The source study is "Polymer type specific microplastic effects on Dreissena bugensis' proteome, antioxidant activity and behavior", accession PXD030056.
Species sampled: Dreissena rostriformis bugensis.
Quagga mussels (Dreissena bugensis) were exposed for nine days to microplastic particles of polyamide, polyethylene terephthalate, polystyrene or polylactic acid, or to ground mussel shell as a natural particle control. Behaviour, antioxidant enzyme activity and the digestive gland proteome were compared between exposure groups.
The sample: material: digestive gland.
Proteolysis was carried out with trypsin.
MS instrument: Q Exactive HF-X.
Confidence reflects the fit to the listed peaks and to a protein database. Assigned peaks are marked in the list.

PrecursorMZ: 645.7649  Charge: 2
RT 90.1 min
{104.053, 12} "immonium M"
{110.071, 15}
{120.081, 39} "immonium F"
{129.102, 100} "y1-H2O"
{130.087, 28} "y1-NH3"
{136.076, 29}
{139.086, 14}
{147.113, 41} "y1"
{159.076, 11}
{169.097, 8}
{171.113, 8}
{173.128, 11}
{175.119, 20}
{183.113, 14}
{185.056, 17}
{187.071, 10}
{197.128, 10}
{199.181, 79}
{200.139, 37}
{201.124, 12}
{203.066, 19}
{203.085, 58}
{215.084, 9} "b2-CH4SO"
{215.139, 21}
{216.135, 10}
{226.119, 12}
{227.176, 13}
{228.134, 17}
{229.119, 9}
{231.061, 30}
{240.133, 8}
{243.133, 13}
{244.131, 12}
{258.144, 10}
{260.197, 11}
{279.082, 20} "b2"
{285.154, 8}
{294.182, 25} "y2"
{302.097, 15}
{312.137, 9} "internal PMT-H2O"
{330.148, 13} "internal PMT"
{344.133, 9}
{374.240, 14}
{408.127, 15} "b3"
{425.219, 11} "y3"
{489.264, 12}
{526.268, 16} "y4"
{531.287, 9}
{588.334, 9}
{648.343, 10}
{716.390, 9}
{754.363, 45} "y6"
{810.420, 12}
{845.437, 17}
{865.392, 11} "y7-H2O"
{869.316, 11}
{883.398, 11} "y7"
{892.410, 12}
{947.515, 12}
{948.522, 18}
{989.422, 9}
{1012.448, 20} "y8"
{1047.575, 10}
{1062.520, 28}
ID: M(+15.99)MEEPMTMFK
Confidence in the match: 75%
Not ruled out: MM(+15.99)EEPMTMFK, 25%
Source protein: Uncharacterized protein (DPMN_097920, A0A9D4LBC7)
Observed mass: 1289.515 Da